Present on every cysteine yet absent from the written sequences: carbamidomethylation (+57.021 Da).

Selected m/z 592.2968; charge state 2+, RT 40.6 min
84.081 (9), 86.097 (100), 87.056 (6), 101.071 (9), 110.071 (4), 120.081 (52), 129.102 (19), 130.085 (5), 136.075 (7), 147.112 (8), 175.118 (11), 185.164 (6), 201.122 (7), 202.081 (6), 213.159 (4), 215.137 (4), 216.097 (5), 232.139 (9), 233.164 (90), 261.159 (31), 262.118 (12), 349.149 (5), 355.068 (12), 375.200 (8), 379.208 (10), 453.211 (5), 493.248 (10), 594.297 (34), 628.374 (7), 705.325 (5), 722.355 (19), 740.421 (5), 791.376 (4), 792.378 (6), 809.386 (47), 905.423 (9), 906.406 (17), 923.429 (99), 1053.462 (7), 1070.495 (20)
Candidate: IFNSQTNFGR (confident, 99%)
Modified residues: none; Theoretical neutral mass: 1182.5782 Da; Precursor error: +0.7 ppm; Intensity explained: 86%; Backbone bonds with an ion: 9 of 9; Order not fixed by the main ion series: none
Annotation:
86.10	L/I immonium
923.43	y8
233.16	a2
120.08	F immonium
809.39	y7
594.30	y5
261.16	b2
1070.50	y9
722.36	y6
906.41	y8-NH3
262.12	internal-FN
175.12	y1
493.25	y4
379.21	y3
101.07	Q immonium
232.14	y2
905.42	y8-H2O
375.20	b3
1053.46	y9-NH3
87.06	N immonium
202.08	internal-NS
453.21	y8-H2O(2+)
349.15	internal-FNS
216.10	internal-SQ
705.33	y6-NH3
791.38	y7-H2O

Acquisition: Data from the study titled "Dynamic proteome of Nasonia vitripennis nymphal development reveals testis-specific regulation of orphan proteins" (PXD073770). The sample originates from Nasonia vitripennis. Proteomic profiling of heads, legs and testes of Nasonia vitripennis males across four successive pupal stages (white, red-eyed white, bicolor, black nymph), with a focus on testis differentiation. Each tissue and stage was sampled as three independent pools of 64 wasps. The proteins had been digested by trypsin. Instrument | Q Exactive HF.